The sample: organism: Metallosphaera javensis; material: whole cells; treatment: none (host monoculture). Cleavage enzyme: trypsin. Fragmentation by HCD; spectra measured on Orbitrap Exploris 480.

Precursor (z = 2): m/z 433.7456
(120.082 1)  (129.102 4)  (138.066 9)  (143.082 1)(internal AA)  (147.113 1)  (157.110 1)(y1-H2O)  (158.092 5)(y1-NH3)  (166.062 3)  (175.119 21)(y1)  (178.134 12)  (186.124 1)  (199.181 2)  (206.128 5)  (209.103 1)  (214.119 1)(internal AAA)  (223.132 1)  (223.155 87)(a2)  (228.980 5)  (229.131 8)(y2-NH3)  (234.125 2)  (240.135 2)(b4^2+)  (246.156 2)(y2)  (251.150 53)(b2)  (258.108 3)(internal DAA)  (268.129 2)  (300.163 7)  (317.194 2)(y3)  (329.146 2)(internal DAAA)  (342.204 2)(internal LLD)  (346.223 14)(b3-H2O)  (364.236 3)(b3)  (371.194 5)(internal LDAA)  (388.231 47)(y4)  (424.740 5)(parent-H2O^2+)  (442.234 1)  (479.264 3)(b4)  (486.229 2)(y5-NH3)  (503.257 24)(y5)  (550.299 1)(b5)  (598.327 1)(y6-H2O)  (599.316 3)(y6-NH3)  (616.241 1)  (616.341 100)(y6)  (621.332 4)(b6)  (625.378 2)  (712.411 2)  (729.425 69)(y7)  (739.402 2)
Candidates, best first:
- HLLDAAAR - 99%
Modified residues: none | Theoretical neutral mass: 865.4770 Da | Share of listed intensity explained: 88% | Neutral mass: 865.477 Da | Residues whose order the peaks leave open: none